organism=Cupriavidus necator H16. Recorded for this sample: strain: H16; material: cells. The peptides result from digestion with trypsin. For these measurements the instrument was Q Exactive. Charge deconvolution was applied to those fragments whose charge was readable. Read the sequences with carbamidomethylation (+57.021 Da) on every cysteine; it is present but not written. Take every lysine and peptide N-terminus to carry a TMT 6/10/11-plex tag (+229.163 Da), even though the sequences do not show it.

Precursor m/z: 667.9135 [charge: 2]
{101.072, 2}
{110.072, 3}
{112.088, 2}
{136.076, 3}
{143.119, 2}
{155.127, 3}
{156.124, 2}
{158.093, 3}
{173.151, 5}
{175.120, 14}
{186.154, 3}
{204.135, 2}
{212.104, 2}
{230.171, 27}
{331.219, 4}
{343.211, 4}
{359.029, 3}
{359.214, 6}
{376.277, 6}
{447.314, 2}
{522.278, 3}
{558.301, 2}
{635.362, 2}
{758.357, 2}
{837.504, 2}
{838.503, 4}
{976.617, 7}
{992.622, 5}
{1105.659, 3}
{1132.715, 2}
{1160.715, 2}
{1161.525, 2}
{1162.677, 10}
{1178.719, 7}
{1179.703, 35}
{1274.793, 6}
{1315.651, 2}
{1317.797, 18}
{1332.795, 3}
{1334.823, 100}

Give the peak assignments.
112.088 → imm(R-NH3)
136.076 → imm(Y)
158.093 → y1-NH3
175.120 → y1
230.171 → whole tag
331.219 → a1
343.211 → y3
359.214 → b1
522.278 → b2
635.362 → b3
976.617 → y6
992.622 → b4
1132.715 → a6
1160.715 → b6
1334.823 → precursor

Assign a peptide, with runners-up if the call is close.
- EYLKPAR (98%)

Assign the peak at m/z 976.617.
That's y6 at m/z 976.617, in other words the last 6 residues (YLKPAR), charge 1+.

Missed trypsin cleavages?
Zero missed sites.

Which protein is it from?
Fructose-1,6-bisphosphate aldolase (fba, Q0KE54), residues 303 to 309.

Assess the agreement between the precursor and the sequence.
Theoretical m/z 667.9135; mass error +0.1 ppm.